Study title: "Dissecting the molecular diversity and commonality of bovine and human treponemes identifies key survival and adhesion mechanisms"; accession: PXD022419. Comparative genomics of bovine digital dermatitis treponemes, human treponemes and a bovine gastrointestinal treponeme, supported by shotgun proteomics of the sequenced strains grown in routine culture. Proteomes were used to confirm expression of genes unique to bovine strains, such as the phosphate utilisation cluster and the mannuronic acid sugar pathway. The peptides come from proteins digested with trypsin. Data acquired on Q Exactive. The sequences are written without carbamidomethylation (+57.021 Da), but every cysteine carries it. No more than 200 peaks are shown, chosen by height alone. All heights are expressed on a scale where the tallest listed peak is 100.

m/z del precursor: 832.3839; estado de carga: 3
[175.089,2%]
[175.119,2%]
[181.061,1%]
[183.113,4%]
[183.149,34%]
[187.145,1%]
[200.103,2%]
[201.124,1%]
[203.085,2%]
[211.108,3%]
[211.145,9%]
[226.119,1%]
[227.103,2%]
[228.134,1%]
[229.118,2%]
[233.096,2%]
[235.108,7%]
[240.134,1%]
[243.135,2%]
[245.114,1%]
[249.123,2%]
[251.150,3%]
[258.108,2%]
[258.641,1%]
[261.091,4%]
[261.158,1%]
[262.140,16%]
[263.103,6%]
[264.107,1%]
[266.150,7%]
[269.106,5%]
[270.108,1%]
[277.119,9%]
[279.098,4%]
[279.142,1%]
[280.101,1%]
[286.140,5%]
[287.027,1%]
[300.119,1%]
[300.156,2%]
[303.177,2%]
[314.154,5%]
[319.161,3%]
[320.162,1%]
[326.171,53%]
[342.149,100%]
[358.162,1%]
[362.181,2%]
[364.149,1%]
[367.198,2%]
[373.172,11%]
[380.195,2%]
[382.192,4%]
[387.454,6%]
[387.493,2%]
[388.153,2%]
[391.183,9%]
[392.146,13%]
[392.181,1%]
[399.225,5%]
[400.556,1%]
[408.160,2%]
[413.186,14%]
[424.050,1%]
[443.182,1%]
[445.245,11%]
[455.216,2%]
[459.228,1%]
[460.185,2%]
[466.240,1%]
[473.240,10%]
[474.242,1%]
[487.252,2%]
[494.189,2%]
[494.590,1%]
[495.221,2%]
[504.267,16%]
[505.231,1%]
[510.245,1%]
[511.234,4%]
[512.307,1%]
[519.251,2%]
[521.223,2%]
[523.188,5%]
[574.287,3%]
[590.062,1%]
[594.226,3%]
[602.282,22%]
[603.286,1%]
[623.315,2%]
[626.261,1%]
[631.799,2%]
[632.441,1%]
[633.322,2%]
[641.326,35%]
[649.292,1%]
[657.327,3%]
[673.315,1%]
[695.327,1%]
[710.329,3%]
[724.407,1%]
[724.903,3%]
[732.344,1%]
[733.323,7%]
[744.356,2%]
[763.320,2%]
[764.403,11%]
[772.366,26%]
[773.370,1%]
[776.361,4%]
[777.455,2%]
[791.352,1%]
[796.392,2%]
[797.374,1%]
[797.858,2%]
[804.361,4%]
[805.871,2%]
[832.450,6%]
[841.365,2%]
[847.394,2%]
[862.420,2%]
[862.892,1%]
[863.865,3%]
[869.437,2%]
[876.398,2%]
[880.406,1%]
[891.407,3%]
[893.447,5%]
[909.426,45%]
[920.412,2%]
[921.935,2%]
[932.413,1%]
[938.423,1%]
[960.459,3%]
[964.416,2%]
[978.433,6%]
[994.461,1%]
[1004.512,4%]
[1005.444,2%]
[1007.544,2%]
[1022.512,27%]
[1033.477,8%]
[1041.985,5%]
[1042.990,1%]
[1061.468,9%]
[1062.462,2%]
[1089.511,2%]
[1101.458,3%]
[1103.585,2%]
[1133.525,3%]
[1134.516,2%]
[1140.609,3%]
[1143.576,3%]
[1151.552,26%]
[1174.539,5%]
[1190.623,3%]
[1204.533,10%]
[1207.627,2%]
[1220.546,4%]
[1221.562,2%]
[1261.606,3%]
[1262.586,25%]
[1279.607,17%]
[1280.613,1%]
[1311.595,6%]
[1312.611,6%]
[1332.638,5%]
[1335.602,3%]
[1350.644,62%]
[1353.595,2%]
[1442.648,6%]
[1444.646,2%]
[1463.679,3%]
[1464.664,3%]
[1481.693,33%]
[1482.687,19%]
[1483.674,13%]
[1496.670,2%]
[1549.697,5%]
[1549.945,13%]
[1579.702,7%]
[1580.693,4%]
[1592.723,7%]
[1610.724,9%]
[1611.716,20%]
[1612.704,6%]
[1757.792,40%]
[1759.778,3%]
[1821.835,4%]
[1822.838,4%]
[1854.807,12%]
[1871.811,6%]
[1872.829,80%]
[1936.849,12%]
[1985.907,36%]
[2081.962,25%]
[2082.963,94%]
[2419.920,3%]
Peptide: [Gln->pyro-Glu]-QVMAPLDFEMAQELHMHLEDK
Probability: 0.99
Mods: cyclisation to pyroglutamate on the N-terminus
Elemental formula: C109H167N27O34S3
Mass error: -1.3 ppm
Share of listed intensity explained: 72%
Order not shown by the fragments: Q1-V2, D20-K21
Fragment annotation: 175.089 MA-CO internal, 183.113 a2, 183.149 PL-CO internal, 200.103 AQ internal, 201.124 LD-CO internal, 203.085 MA internal, 211.108 b2, 211.145 PL internal, 229.118 LD internal, 233.096 EM-CO internal, 235.108 DF-CO internal, 243.135 EL internal, 245.114 y2-NH3, 249.123 FE-CO internal, 251.150 LH internal, 258.108 QE internal, 261.091 EM internal, 262.140 y2, 263.103 DF internal, 264.107 DF internal iso1, 269.106 HM internal, 270.108 HM internal iso1, 277.119 FE internal, 314.154 a3, 326.171 PLD internal, 342.149 b3, 358.162 LED internal, 362.181 ELH-H2O internal, 373.172 y3-H2O, 380.195 ELH internal, 382.192 LHM internal, 391.183 y3, 392.146 DFE internal, 408.160 FEM internal, 413.186 b4, 455.216 y7 2+, 460.185 EMAQ internal, 473.240 PLDF internal, 474.242 PLDF internal iso1, 495.221 HLED internal, 504.267 y4, 505.231 LDFE internal, 511.234 ELHM internal, 519.251 LHMH internal, 523.188 DFEM internal, 602.282 PLDFE internal, 603.286 PLDFE internal iso1, 631.799 y10-NH3 2+, 641.326 y5, 732.344 y12-H2O 2+, 733.323 PLDFEM internal, 772.366 y6, 773.370 y6 iso1, 805.871 y13 2+, 891.407 y7-H2O, 909.426 y7, 1022.512 y8, 1033.477 y17-NH3 2+, 1041.985 y17 2+, 1151.552 y9, 1261.606 y10-H2O, 1262.586 y10-NH3, 1279.607 y10, 1280.613 y10 iso1, 1332.638 y11-H2O, 1350.644 y11, 1463.679 y12-H2O, 1464.664 y12-NH3, 1481.693 y12, 1482.687 y12 iso1, 1592.723 y13-H2O, 1610.724 y13, 1757.792 y14, 1854.807 b16, 1872.829 y15, 1985.907 y16, 2082.963 y17